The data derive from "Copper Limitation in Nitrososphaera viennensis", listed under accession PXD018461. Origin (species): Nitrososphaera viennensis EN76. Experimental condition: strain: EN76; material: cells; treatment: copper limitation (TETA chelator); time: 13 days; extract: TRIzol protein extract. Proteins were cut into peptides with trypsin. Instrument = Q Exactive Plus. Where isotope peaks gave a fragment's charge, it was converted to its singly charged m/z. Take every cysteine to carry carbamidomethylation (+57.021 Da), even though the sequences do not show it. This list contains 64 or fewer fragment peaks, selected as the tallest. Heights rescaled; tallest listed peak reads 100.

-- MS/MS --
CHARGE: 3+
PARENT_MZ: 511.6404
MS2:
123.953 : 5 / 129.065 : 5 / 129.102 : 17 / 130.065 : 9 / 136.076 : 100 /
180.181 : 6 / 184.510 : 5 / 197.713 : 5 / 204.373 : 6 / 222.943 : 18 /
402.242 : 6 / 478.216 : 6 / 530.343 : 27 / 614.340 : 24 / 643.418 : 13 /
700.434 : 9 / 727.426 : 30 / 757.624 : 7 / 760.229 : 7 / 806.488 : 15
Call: RALWSLYLLNRK
Chance of being right: 90%
Modified residues: none
Formula: C72H117N21O16
Monoisotopic mass: 1531.8987 Da
Error: +0.4 ppm
Bonds covered: 4 of 11
Source protein: Putative von Willebrand factor type A (NVIE_0840, A0A060HEE4)
Species: Nitrososphaera viennensis
Order not fixed by the main ion series: R1-S5, L9-K12
Peak annotations: 129.102 -> y1-H2O; 136.076 -> immonium Y; 530.343 -> y4; 614.340 -> b5; 643.418 -> y5; 727.426 -> b6; 806.488 -> y6